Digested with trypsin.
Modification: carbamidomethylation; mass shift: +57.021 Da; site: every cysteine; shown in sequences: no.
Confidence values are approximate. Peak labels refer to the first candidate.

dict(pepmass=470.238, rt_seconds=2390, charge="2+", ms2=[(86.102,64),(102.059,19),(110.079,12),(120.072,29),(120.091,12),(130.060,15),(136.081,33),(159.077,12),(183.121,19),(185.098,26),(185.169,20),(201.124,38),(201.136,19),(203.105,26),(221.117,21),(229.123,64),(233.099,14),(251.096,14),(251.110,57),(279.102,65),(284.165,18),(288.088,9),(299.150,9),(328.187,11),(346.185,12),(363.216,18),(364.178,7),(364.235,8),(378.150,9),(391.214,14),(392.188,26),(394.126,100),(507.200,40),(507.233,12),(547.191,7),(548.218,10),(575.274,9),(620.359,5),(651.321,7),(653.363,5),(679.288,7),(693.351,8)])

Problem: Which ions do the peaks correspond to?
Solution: y2 +TT at 221.117 | b2 +ID at 229.123 | b3 +Y at 392.188 | b4 +D at 507.200 | y1-H2O at 102.059 | y2-H2O at 203.105 | y6-H2O at 693.351 | a2 at 201.124 | a3 at 364.178 | internal DLV at 328.187 | internal DYD at 394.126

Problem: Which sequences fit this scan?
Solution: IDYDLVTT (prob. 99%)

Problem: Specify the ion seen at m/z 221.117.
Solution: At m/z 221.117: y2, corresponding to the last 2 residues (TT), charge 1+.

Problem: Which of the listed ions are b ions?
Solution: b2, b3 and b4.